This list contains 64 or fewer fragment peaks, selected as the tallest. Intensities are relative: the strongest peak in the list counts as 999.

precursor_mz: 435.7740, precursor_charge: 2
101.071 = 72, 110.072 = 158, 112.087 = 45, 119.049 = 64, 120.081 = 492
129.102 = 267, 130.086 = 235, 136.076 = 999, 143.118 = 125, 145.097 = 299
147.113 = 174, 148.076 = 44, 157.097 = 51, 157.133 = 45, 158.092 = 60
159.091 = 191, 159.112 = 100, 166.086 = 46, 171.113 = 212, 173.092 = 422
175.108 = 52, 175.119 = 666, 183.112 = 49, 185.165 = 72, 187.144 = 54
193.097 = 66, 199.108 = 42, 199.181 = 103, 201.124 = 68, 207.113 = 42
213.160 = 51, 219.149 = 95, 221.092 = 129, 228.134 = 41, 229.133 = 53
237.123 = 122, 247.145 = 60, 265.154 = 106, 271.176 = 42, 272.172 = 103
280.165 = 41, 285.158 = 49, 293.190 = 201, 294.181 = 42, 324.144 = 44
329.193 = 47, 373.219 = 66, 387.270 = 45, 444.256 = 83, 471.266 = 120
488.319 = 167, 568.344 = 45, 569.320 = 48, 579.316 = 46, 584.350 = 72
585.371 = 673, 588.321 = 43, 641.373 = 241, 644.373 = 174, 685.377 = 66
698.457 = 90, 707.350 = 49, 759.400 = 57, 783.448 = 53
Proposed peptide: TALPTVLR [firm]
Modified residues: none
Molecular formula: C39H71N11O11
Theoretical neutral mass: 869.5335 Da
Error: -0.0 ppm
Matched intensity: 32%
Bond coverage: 5 of 7
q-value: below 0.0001
Protein match: 5'-AMP-activated protein kinase subunit beta-1 (alc, Q8IGW5)
Residues whose order the peaks leave open: T1-A2, V6-L7
Peak assignments: [(175.119, "y1"), (387.270, "y3"), (488.319, "y4"), (585.371, "y5"), (293.190, "y5 2+"), (698.457, "y6"), (173.092, "b2"), (158.092, "y1-NH3"), (271.176, "y2-NH3"), (568.344, "y5-NH3"), (145.097, "a2"), (112.087, "immonium R-NH3")]

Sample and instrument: This one is from Drosophila melanogaster. Peptides were generated by digestion with trypsin. Spectra were recorded on Q Exactive using HCD fragmentation.